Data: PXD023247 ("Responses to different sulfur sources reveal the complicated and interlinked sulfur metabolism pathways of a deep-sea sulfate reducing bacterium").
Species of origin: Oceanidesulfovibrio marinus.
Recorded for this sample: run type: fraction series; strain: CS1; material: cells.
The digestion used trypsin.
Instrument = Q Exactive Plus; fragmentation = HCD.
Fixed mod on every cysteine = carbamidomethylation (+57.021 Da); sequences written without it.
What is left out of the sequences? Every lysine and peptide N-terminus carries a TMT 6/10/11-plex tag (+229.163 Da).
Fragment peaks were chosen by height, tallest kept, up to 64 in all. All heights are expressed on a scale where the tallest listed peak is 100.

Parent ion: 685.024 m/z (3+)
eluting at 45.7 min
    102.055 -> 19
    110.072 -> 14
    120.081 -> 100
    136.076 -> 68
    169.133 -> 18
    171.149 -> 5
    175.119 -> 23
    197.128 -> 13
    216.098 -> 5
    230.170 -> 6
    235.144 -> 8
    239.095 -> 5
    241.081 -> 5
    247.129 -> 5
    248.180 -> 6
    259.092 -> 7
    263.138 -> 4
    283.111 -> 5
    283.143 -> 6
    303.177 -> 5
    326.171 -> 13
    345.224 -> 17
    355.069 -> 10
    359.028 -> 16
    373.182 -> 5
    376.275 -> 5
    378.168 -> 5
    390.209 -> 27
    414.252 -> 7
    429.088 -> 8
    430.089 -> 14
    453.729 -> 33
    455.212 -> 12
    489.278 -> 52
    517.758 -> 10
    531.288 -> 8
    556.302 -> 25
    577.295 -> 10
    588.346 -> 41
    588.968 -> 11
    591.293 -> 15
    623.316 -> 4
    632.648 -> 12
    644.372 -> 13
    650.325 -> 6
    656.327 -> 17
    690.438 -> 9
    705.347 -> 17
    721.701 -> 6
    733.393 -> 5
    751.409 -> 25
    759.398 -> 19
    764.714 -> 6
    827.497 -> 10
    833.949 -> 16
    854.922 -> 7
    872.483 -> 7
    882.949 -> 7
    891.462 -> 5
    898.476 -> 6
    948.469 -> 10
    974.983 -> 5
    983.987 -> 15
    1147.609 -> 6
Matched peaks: 175.119 -> y1 +R, 345.224 -> y3 +VA, 531.288 -> y5 +AD, 644.372 -> y6 +L, 759.398 -> y7 +D, 872.483 -> y8 +I, 1147.609 -> y11 +AGF, 453.729 -> b5^2, 517.758 -> b7^2 +AG, 591.293 -> b8^2 +F, 705.347 -> b10^2 +ID, 854.922 -> b13^2 +LAD, 102.055 -> Imm-E, 120.081 -> Imm-F, 230.170 -> cleaved tag
Matches: {"REFEDAGFIDLADVAR": "99%"}
Chemical formula: C88[13C]4H142N23[15N]O29
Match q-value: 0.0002
Order taken from the database: R1-D5, A6-G7, A12-D13, V14-A15